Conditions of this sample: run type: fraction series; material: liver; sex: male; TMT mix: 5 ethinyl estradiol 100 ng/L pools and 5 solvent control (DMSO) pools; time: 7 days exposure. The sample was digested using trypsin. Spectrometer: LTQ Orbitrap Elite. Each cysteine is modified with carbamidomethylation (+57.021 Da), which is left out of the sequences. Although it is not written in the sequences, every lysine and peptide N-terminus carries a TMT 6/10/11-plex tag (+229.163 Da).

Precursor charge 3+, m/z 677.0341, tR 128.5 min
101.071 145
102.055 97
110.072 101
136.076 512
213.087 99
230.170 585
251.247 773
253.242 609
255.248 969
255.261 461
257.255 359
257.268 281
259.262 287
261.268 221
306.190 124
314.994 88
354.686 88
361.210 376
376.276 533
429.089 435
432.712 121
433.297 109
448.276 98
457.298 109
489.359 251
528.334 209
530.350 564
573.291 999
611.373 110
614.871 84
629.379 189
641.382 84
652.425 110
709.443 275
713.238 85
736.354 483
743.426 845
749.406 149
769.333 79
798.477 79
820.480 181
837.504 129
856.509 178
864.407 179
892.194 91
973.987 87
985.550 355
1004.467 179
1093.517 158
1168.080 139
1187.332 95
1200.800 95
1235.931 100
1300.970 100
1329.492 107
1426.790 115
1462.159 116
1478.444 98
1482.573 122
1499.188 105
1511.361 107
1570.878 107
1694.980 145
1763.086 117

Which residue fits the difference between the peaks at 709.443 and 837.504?
The match is glutamine (Q): gap 128.061, residue mass 128.059.

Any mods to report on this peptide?
The answer is no.

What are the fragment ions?
y1 +K 376.276, y2 +L 489.359, y3 +Y 652.425, y4 +G 709.443, y5 +Q 837.504, b1 +M 361.210, b3 +PD 573.291, b4 +Y 736.354, b5 +Q 864.407, b8 +ASA 1093.517, y5-NH3 820.480, b7-H2O 1004.467, imm(Q) 101.071, imm(Y) 136.076, tag ion 230.170

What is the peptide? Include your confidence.
MPDYQASAVQGYLK
Confidence in the match: 99%
Probably mixed in: LNATNIELATVEPGK (3+), giving y2 433.297, b2 457.298, b3 528.334, y3 530.350, b4 629.379, b5 743.426, b6 856.509, b7 985.550